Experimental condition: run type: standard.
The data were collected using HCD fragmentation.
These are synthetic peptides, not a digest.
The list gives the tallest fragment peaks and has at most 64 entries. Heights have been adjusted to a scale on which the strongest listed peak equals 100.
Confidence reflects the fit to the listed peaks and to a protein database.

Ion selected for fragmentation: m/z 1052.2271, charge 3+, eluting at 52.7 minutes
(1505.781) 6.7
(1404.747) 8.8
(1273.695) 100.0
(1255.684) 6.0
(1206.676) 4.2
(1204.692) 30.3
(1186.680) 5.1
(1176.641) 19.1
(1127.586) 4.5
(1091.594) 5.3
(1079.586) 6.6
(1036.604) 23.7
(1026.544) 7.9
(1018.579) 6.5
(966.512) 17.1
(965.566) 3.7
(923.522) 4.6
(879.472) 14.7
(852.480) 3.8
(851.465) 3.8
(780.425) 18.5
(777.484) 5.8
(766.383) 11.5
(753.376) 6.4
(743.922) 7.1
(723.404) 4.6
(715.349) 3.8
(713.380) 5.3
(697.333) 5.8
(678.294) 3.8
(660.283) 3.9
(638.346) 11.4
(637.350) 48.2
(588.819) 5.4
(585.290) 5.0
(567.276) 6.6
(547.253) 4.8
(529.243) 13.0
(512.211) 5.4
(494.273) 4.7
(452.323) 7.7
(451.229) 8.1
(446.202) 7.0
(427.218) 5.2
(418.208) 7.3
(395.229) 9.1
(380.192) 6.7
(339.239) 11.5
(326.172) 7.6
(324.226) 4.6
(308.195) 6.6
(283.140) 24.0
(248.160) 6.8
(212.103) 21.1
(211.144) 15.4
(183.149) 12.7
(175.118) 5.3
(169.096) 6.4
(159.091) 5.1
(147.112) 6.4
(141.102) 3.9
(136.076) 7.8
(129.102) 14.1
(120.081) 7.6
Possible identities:
  LPLKPLDTSAPAPNAYTMPPLWGSQIFTK | confident, 99%
PTMs: none
Elemental formula: C148H228N34O40S
Share of listed intensity explained: 79%
Cleavages seen: 19 of 28
Measured neutral mass: 3153.659 Da
Assigned peaks:
  120.081 F immonium
  129.102 y1-H2O
  136.076 Y immonium
  141.102 int. AP-CO
  147.112 y1
  159.091 W immonium
  169.096 int. AP
  183.149 a2
  211.144 b2
  212.103 int. PN
  248.160 y2
  283.140 int. APN
  308.195 int. PPL
  324.226 b3
  326.172 int. PLD
  339.239 int. PLK
  380.192 int. PAPN
  395.229 y3
  427.218 int. PLDT
  446.202 int. PNAY
  451.229 int. PAPNA
  452.323 b4
  494.273 int. PPLW
  547.253 int. PNAYT
  585.290 int. PLDTSA
  588.819 y10++
  637.350 y11++
  678.294 int. PNAYTM
  723.404 y6
  743.922 b15++
  777.484 b7
  780.425 y7
  965.566 b9
  966.512 y8
  1036.604 b10
  1079.586 y9
  1176.641 y10
  1186.680 b12-H2O
  1204.692 b12
  1255.684 y11-H2O
  1273.695 y11
  1404.747 y12
  1505.781 y13